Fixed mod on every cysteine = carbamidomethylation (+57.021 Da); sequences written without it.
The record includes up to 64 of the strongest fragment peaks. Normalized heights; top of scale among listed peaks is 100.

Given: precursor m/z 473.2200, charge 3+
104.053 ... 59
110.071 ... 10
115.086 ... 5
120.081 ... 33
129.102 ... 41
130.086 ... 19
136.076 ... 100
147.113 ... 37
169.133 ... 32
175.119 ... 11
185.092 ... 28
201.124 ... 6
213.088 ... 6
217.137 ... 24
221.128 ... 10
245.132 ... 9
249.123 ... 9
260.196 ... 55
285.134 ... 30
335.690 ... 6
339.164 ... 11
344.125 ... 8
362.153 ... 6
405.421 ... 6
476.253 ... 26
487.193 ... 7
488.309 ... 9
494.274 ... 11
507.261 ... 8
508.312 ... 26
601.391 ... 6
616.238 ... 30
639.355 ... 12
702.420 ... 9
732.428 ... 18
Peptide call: FHSDEYMTFLK (near certain, 99%)
Modifications: none; Monoisotopic mass: 1416.6384 Da; Precursor error: -0.2 ppm; Intensity explained: 66%; Bond coverage: 7 of 10; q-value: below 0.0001; Protein match: Histone deacetylase 1 (hda-1, O17695); Observed mass: 1416.638 Da; Order not shown by the fragments: F1-H2, S3-D4, T8-F9
Peak identities:
104.053 ... 59 "immonium M"
110.071 ... 10 "immonium H"
115.086 ... 5 "n/a"
120.081 ... 33 "immonium F"
129.102 ... 41 "y1-H2O"
130.086 ... 19 "y1-NH3"
136.076 ... 100 "immonium Y"
147.113 ... 37 "y1"
169.133 ... 32 "n/a"
175.119 ... 11 "n/a"
185.092 ... 28 "n/a"
201.124 ... 6 "n/a"
213.088 ... 6 "n/a"
217.137 ... 24 "n/a"
221.128 ... 10 "TF-CO internal"
245.132 ... 9 "n/a"
249.123 ... 9 "TF internal"
260.196 ... 55 "y2"
285.134 ... 30 "b2"
335.690 ... 6 "n/a"
339.164 ... 11 "n/a"
344.125 ... 8 "n/a"
362.153 ... 6 "n/a"
405.421 ... 6 "n/a"
476.253 ... 26 "n/a"
487.193 ... 7 "b4"
488.309 ... 9 "n/a"
494.274 ... 11 "n/a"
507.261 ... 8 "n/a"
508.312 ... 26 "y4"
601.391 ... 6 "n/a"
616.238 ... 30 "b5"
639.355 ... 12 "y5"
702.420 ... 9 "n/a"
732.428 ... 18 "n/a"

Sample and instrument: Source species: Caenorhabditis elegans. Sample details: material: whole animals, neuronal proteins labelled by TurboID; genotype: pan-neuronal pkc-1(A160E) gain of function; pan-neuronal TurboID; time: young adult; extract: streptavidin-enriched proteins, total peptides. Protein digestion was performed with trypsin. Instrument = Q Exactive HF; fragmentation = HCD.